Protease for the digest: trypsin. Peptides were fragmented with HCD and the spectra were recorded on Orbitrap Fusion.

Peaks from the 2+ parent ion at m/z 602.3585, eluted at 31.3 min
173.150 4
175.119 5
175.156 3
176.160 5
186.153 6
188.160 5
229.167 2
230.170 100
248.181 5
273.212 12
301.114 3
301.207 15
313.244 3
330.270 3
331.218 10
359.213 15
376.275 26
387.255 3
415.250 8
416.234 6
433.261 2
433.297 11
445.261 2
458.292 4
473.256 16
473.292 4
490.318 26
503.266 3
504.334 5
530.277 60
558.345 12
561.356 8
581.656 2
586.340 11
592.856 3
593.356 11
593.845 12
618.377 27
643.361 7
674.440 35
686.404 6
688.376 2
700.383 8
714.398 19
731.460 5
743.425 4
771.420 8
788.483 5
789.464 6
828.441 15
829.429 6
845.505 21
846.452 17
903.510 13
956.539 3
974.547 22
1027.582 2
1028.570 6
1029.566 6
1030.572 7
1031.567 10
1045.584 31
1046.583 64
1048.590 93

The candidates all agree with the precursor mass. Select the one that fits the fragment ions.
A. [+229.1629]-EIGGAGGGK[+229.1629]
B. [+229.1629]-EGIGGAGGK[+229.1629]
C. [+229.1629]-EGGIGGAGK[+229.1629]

C, that is, [+229.1629]-EGGIGGAGK[+229.1629].

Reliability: 0.99
Explained peaks:
* 230.170 = tag ion
* 331.218 = a1
* 359.213 = b1
* 376.275 = y1
* 416.234 = b2
* 433.297 = y2
* 445.261 = a3
* 473.256 = b3
* 504.334 = y3
* 558.345 = a4
* 561.356 = y4
* 586.340 = b4
* 593.356 = precursor-18^2+
* 593.845 = precursor-17^2+
* 618.377 = y5
* 643.361 = b5
* 700.383 = b6
* 731.460 = y6
* 743.425 = a7
* 771.420 = b7
* 788.483 = y7
* 828.441 = b8
* 845.505 = y8